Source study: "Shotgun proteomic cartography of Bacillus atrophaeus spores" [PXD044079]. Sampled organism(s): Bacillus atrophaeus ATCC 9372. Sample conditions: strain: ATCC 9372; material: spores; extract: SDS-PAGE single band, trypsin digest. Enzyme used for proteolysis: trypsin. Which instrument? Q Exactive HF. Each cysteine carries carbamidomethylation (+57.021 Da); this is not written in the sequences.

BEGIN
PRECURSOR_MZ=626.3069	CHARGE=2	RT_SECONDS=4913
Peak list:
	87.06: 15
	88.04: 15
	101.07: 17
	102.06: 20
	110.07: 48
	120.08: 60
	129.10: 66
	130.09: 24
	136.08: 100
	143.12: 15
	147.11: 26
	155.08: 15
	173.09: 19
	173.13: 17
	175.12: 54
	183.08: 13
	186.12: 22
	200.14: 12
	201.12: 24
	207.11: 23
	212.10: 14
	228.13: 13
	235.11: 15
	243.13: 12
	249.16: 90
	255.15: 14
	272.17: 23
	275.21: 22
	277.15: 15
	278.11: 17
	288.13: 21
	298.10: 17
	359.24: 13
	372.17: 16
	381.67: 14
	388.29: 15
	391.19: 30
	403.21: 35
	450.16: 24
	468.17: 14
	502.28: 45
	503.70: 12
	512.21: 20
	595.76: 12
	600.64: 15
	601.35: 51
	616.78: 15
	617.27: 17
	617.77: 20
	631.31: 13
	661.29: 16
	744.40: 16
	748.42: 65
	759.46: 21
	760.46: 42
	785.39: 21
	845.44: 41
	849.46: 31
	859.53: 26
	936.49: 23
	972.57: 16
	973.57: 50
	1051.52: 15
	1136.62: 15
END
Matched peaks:
  175.12 y1
  272.17 y2
  403.21 y3
  502.28 y4
  601.35 y5
  748.42 y6
  849.46 y7
  936.49 y8
  1051.52 y9
  255.15 y2-NH3
  183.08 b2-H2O
  298.10 b3-H2O
  102.06 a1
  173.09 a2
  88.04 imm(D)
  120.08 imm(F)
Candidate sequences:
1. EADSTFVVMPR	very high, 99%
Elemental formula: C54H86N14O18S | Precursor mass error: +2.2 ppm | Share of listed intensity explained: 30% | Backbone bonds with an ion: 9 of 10 | Precursor neutral mass: 1250.599 Da | Order taken from the database: E1-A2